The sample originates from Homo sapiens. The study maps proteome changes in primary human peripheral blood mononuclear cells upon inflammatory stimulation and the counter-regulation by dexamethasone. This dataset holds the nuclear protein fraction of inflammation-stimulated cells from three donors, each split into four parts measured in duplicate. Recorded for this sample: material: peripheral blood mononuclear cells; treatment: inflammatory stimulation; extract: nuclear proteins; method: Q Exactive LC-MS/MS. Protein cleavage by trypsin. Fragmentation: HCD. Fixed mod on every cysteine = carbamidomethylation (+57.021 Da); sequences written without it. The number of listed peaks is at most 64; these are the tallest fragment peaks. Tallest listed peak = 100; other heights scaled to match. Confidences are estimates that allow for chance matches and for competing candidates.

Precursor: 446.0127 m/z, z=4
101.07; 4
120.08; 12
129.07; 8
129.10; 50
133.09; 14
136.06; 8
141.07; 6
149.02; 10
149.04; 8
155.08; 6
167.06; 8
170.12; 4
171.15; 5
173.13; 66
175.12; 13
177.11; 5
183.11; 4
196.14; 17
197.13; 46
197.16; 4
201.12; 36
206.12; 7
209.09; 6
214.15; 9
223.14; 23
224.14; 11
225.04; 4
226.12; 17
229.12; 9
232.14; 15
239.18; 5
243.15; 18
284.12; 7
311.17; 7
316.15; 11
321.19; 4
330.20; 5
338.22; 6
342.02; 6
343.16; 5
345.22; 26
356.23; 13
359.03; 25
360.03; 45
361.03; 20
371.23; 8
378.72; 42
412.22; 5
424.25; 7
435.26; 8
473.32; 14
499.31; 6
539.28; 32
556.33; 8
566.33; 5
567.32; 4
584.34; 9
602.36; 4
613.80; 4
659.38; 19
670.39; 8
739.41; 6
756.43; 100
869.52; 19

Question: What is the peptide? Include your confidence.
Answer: QLSLDINKLPGEKLGR
How sure: 0.99

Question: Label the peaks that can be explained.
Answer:
- a1, 101.07
- int(PG), 155.08
- int(LS-CO), 173.13
- y1, 175.12
- int(LS-H2O), 183.11
- int(LS), 201.12
- a2, 214.15
- b2-H2O, 224.14
- int(LD), 229.12
- y2, 232.14
- int(NK), 243.15
- int(PGE), 284.12
- b3-H2O, 311.17
- int(SLD), 316.15
- y6-H2O++, 321.19
- y6++, 330.20
- int(DIN), 343.16
- y3, 345.22
- int(INK), 356.23
- y10+++, 371.23
- y7++, 378.72
- int(PGEK), 412.22
- b4-H2O, 424.25
- y8++, 435.26
- y4, 473.32
- y9++, 499.31
- b5-H2O, 539.28
- y10++, 556.33
- y5, 602.36
- y6, 659.38
- y7-NH3, 739.41
- y7, 756.43
- y8, 869.52

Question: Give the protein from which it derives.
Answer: Bromodomain-containing protein 4 (BRD4, O60885), residues 617 to 632 (shared; other genes: 1).

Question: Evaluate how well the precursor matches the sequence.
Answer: m/z calculated: 446.0124. Resulting error: +0.6 ppm.

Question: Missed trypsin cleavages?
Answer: 2; cleavage was missed after K8 and K13.